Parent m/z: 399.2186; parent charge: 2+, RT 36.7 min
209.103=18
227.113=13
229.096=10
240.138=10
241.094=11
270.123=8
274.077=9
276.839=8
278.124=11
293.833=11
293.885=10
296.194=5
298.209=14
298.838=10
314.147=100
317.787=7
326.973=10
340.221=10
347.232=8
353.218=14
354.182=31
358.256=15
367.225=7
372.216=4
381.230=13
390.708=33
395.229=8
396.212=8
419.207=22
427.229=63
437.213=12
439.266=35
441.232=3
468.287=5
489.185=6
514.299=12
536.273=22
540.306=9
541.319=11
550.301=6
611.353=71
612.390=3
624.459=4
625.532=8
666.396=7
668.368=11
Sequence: WALLSAH
Assignment confidence: almost certain, 99%
Molecular formula: C38H56N10O9 | Precursor error: -0.7 ppm | From protein: Cysteine--tRNA ligase (cysS, B8GZS3) | Protein positions: 294-300 | Organism: Caulobacter vibrioides | Order not shown by the fragments: A6-H7
Peak labels: 314.147 = y3, 611.353 = y6, 427.229 = y4, 390.708 = parent-NH3++, 209.103 = y2-H2O, 227.113 = y2, 540.306 = y5

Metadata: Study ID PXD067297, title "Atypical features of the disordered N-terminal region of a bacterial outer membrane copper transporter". Species: Caulobacter vibrioides NA1000. enzyme=trypsin. Instrument | timsTOF Pro.